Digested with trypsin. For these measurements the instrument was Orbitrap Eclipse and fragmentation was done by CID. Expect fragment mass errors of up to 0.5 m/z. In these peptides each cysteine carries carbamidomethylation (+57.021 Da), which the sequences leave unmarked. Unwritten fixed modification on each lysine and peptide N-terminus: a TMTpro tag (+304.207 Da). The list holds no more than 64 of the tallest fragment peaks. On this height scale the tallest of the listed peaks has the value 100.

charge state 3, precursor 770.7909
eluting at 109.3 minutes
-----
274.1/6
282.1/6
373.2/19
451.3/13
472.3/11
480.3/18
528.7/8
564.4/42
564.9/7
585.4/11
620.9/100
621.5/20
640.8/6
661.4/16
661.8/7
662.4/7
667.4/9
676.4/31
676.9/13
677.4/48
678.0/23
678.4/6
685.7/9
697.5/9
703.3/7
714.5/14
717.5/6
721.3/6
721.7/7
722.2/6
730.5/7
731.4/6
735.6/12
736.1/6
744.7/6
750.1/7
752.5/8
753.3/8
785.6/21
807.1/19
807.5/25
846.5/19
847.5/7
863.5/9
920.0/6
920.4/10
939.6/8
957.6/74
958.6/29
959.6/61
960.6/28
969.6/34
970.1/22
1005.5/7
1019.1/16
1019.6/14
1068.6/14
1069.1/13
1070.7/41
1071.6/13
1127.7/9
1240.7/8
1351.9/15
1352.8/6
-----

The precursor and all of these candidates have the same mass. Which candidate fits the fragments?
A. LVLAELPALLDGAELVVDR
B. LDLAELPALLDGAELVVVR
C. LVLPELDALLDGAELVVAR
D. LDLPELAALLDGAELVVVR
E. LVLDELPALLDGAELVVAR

(B)
Matched b and y ions: 1 for A, 15 for B, 1 for C, 10 for D and 1 for E.

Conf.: very strong
Marked peaks:
| m/z | ion |
|---|---|
| 274.1 | y2 +VR |
| 373.2 | y3 +V |
| 472.3 | y4 +V |
| 585.4 | y5 +L |
| 714.5 | y6 +E |
| 785.6 | y7 +A |
| 957.6 | y9 +DG |
| 1070.7 | y10 +L |
| 1351.9 | y13 +PAL |
| 676.4 | y13++ |
| 717.5 | b4 |
| 846.5 | b5 +E |
| 959.6 | b6 +L |
| 480.3 | b6++ |
| 1127.7 | b8 +PA |
| 564.4 | b8++ |
| 1240.7 | b9 +L |
| 620.9 | b9++ |
| 677.4 | b10++ +L |
| 863.5 | b14++ |
| 920.4 | b15++ +L |
| 969.6 | b16++ +V |
| 1019.1 | b17++ +V |
| 1068.6 | b18++ +V |
| 697.5 | y6-NH3 |
| 939.6 | y9-H2O |
| 667.4 | y13-H2O++ |
| 847.5 | b5 iso1 |
| 958.6 | y9 iso1 |
| 960.6 | b6 iso1 |
| 1071.6 | y10 iso1 |
| 1352.8 | y13 iso1 |